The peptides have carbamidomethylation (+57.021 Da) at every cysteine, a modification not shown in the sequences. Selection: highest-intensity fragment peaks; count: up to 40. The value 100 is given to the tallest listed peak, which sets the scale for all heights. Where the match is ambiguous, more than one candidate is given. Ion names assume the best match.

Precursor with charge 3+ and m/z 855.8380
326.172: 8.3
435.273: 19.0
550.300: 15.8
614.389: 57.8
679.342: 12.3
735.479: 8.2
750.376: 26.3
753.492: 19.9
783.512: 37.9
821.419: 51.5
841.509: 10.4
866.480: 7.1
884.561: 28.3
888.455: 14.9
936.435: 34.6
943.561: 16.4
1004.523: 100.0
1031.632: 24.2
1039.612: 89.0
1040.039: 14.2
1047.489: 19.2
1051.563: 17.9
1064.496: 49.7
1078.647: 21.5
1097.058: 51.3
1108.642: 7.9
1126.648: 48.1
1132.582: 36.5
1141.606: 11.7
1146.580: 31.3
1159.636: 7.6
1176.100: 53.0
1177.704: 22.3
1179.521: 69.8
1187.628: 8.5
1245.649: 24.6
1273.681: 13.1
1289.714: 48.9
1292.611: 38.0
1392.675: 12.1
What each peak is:
614.389 y6
841.509 y8
1039.612 y10
1126.648 y11
1289.714 y12
753.492 b7
1078.647 b10
1177.704 b11
1108.642 y11-H2O
735.479 b7-H2O
326.172 int. PVE
Candidate sequences:
* LLLAQTLPVEVVYSPTNIPASVLK	0.90
Molecular formula: C120H201N27O34 | Mass error: +3.6 ppm | Matched intensity: 29% | Backbone bonds with an ion: 8 of 23 | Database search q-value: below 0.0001 | Observed mass: 2564.492 Da | Stretches of unproven order: L1-L7, P8-E10, P15-T16, N17-I18, P19-K24

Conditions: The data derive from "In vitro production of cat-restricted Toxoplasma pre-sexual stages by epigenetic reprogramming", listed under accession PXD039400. Species listed for the study: Homo sapiens and Toxoplasma gondii RH. Sample conditions: strain: RH AP2XII-1 mAID / AP2XI-2 mAID; material: infected human foreskin fibroblast cells; genotype: AP2XII-1 and AP2XI-2 conditional double knockdown (auxin-inducible degron); treatment: indole-3-acetic acid (AP2 depletion); time: 48 h; medium: DMEM with 10% fetal bovine serum. Digestion enzyme: trypsin. Spectra were acquired on Q Exactive HF.